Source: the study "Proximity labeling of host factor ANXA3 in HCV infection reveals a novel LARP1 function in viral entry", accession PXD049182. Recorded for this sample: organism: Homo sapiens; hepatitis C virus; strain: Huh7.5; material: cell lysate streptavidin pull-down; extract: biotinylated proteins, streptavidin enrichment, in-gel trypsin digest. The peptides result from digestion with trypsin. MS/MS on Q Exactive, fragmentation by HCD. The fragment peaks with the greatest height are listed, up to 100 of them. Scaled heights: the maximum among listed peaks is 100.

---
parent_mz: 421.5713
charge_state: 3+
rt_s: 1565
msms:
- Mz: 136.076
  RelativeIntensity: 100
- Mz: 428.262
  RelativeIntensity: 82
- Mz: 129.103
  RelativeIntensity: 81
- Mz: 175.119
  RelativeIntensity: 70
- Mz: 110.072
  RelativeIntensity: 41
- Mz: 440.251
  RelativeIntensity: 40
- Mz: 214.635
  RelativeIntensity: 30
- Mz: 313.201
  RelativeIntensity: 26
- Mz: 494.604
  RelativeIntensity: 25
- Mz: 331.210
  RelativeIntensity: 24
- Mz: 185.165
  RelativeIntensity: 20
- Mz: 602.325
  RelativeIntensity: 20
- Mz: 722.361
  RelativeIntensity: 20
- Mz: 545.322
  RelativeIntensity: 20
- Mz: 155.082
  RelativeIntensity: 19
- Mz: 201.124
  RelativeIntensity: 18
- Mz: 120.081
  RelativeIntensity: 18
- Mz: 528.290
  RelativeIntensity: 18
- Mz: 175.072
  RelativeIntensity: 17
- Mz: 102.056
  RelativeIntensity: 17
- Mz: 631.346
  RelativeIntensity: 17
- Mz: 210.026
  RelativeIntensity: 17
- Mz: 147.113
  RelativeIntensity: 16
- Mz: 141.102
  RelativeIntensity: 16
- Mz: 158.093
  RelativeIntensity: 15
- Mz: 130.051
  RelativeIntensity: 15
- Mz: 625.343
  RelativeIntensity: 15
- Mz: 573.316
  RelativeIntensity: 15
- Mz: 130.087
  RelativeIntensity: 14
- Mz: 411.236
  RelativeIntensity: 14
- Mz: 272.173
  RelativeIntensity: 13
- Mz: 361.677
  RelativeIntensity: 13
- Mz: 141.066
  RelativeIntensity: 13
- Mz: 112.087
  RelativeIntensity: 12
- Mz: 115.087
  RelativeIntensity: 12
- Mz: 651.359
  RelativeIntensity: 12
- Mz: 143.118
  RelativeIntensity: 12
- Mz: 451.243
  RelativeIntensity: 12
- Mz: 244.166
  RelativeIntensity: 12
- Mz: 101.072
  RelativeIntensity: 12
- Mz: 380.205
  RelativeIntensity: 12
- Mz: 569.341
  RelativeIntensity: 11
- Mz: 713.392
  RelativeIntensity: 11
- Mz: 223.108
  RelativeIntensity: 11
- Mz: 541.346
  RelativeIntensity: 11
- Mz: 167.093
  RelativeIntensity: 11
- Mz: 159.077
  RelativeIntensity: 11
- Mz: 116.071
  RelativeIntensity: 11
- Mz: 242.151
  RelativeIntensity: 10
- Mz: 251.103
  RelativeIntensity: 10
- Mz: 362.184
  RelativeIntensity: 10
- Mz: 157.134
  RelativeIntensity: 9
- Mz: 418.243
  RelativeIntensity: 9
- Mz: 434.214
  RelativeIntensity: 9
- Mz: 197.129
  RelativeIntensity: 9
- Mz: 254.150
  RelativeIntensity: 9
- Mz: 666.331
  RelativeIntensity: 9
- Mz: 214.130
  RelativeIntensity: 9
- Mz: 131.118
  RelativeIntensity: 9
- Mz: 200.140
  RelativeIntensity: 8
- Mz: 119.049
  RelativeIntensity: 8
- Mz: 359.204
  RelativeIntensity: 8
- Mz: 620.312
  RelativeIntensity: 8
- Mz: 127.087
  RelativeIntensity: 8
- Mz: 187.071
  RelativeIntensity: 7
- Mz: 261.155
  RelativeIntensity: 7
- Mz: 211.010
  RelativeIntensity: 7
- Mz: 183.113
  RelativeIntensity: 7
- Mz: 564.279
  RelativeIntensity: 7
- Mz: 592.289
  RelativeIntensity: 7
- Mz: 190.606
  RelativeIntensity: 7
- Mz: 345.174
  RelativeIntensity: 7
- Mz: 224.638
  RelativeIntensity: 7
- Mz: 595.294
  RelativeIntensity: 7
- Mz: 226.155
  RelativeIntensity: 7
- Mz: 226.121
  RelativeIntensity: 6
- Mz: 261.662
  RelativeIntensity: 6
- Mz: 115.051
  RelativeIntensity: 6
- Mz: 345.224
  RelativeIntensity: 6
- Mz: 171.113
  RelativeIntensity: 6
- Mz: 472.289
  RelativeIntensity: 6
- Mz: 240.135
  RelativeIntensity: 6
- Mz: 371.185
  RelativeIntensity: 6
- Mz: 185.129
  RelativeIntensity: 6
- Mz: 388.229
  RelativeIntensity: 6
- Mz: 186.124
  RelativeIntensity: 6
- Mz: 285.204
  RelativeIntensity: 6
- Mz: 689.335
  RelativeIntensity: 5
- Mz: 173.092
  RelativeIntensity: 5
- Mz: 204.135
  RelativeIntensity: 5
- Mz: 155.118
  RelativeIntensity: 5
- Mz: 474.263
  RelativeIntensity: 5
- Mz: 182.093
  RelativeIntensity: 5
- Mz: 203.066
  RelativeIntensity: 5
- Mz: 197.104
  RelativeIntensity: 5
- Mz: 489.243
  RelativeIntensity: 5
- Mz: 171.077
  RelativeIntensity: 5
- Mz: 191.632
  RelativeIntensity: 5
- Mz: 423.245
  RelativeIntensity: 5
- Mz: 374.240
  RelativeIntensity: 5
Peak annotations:
y1	175.119
y3	331.210
y4	428.262
y4++	214.635
y5	541.346
y7	713.392
b2	186.124
b3	380.205
b3++	190.606
b4	451.243
b7	722.361
y1-NH3	158.093
y3-H2O	313.201
y4-NH3	411.236
b3-NH3++	182.093
b4-NH3	434.214
a4	423.245
PGV internal	254.150
immonium H	110.072
immonium R-NH3	112.087
Call: KGH[Carbamidomethyl]AVGDIPGVR
Match probability: 0.80
Close rivals: [Carbamidomethyl]-KGHAVGDIPGVR 0.05
Precursor neutral mass: 1261.692 Da